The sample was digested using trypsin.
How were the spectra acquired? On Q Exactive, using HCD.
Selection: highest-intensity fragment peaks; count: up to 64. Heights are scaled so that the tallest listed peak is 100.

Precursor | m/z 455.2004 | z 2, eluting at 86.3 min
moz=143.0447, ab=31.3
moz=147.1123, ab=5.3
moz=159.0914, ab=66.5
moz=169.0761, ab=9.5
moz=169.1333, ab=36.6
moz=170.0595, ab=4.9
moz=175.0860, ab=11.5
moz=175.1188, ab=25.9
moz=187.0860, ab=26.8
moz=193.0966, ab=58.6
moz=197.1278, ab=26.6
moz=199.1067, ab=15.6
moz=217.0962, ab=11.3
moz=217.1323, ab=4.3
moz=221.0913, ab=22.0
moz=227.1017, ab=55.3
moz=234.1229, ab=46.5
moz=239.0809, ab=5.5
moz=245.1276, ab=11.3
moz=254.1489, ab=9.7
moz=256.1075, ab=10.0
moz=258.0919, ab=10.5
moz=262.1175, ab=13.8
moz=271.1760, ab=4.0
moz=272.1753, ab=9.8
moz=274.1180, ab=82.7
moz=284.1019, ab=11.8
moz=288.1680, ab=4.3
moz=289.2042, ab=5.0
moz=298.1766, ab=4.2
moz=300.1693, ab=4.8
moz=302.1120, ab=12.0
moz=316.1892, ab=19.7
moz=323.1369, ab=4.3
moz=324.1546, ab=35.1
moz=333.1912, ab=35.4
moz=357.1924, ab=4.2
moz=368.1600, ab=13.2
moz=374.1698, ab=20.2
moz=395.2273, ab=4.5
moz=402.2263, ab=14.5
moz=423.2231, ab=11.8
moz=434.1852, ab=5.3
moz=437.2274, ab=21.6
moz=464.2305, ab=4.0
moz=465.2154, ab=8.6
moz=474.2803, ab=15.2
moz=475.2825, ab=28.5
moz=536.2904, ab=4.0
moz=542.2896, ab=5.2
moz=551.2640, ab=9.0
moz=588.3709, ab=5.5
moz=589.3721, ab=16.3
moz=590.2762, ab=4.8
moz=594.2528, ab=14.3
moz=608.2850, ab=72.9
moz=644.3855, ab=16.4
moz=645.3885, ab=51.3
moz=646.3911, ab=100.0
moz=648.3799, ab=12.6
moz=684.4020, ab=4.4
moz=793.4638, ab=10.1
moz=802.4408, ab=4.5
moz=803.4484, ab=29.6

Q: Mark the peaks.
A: y1 at 147.1123 | imm(W) at 159.0914 | a2 at 274.1180 | b2-H2O at 284.1019 | b2 at 302.1120 | y2 at 333.1912 | y3 at 464.2305 | y4 at 551.2640 | y5-H2O at 590.2762 | y5 at 608.2850

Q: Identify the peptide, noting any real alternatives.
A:
- DWGSMWK, 0.95